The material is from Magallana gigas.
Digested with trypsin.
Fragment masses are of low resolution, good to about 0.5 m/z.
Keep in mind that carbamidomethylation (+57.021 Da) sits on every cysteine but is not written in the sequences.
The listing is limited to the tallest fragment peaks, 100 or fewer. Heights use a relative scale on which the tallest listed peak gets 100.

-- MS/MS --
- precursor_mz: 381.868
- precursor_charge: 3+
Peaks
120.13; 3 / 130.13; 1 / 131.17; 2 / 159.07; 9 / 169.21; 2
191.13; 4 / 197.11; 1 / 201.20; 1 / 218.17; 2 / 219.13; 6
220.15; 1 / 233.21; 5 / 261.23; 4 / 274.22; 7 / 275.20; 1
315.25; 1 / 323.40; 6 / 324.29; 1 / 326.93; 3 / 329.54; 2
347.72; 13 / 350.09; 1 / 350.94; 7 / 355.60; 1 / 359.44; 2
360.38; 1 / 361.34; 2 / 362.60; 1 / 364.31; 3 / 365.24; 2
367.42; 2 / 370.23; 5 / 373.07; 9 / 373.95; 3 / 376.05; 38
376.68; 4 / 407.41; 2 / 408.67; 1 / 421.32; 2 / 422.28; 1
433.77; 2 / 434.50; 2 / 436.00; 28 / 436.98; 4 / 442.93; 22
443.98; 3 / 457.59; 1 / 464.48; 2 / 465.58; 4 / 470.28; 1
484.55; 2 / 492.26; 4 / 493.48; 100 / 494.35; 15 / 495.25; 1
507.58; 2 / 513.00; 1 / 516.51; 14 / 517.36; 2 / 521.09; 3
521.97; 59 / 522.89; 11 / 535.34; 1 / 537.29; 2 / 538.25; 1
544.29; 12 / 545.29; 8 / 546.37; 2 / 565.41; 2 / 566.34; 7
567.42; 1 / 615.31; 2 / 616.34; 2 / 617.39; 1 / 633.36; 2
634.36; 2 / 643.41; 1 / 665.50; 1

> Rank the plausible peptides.
TGDGLAHAFVR
Match confidence: 99%

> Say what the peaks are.
492.26 y4, 350.94 y6++, 407.41 y7++, 493.48 y9++, 521.97 y10++, 159.07 b2, 131.17 a2, 436.00 y8++ or b9++, 376.05 precursor-H2O+++, 120.13 Imm-F

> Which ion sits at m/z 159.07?
The peak at m/z 159.07 is b2: the first 2 residues (TG), charge 1+.